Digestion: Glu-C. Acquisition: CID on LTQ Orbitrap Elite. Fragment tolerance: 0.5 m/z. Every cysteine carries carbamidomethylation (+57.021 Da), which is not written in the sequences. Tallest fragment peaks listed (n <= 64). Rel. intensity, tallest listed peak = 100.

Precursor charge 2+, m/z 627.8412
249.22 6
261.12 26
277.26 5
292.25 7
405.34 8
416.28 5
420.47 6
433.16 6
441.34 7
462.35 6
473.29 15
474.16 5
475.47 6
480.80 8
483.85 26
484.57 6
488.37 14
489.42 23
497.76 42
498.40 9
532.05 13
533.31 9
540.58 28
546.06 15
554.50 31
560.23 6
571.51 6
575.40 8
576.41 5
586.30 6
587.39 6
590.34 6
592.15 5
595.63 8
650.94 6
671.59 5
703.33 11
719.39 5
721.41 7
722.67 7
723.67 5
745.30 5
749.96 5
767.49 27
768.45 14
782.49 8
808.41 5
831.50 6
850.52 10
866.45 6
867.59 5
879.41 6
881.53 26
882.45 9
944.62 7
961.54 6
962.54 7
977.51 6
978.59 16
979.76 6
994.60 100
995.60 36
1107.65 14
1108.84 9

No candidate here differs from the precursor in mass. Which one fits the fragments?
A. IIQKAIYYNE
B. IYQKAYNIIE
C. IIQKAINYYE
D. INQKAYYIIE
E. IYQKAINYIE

B fits best.

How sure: 99%
What each peak is: 994.60 [b8], 497.76 [b8(2+)], 995.60 [b8 iso1], 554.50 [b9(2+)], 767.49 [b6], 261.12 [y2], 881.53 [b7], 978.59 [y8], 488.37 [y4], 768.45 [b6 iso1], 1107.65 [b9], 850.52 [y7], 1108.84 [b9 iso1], 533.31 [b4], 882.45 [b7 iso1], 405.34 [b3], 979.76 [y8 iso1], 977.51 [b8-NH3], 571.51 [y9(2+)], 961.54 [y8-NH3], 587.39 [b5-NH3], 249.22 [a2], 277.26 [b2]